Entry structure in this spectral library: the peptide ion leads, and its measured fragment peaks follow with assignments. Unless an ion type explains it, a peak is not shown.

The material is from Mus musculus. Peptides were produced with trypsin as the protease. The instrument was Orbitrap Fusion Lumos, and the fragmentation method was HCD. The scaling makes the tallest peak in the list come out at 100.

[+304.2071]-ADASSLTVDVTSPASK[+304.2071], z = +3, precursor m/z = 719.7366
- 141.102   7 "internal PA-CO"
- 157.097   3 "internal SP-CO"
- 169.097   8 "internal PA"
- 173.129   8 "internal SL-CO"
- 185.092   3 "internal SP"
- 187.108   5 "internal VD-CO"
- 197.129   6 "internal LT-H2O"
- 201.124   9 "internal SL"
- 215.103   6 "internal VD"
- 215.139   4 "internal LT"
- 256.129   4 "internal SPA"
- 298.140   7 "internal TVD-H2O"
- 305.215   8 "tag ion"
- 316.151   20 "internal TVD"
- 344.720   3 "y4-H2O++"
- 353.725   20 "y4++"
- 376.252   6 "b1"
- 397.241   4 "y5++"
- 451.321   33 "y1"
- 491.279   14 "b2"
- 538.353   47 "y2"
- 562.316   13 "b3"
- 609.390   26 "y3"
- 631.339   6 "b4-H2O"
- 649.349   24 "b4"
- 688.432   3 "y4-H2O"
- 706.443   100 "y4"
- 736.381   48 "b5"
- 793.475   29 "y5"
- 821.472   5 "a6"
- 831.455   12 "b6-H2O"
- 849.465   30 "b6"
- 894.523   22 "y6"
- 932.503   33 "b7-H2O"
- 950.513   18 "b7"
- 1031.572   5 "b8-H2O"
- 1049.582   4 "b8"
- 1108.619   5 "y8"
- 1164.608   22 "b9"
- 1263.679   4 "b10"
Posterior probability: 0.99

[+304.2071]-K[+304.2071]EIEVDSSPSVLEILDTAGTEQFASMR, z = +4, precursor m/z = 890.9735
- 175.119   10 "y1"
- 243.134   23 "internal EI"
- 490.330   12 "b3++"
- 526.288   15 "internal PSVLE"
- 554.845   23 "b4++"
- 604.381   27 "b5++"
- 611.295   12 "y5"
- 661.894   36 "b6++"
- 705.411   47 "b7++"
- 739.356   25 "y6"
- 739.920   67 "b8-H2O++"
- 748.926   100 "b8++"
- 788.441   16 "b9-H2O++"
- 831.963   95 "b10-H2O++"
- 840.968   60 "b10++"
- 868.406   12 "y7"
- 881.502   63 "b11-H2O++"
- 947.042   22 "b12++"
- 969.447   15 "y8"
- 1011.566   53 "b13++"
- 1026.469   90 "y9"
- 1097.502   30 "y10"
- 1313.573   31 "y12"
- 1426.671   16 "y13"
Posterior probability: 0.99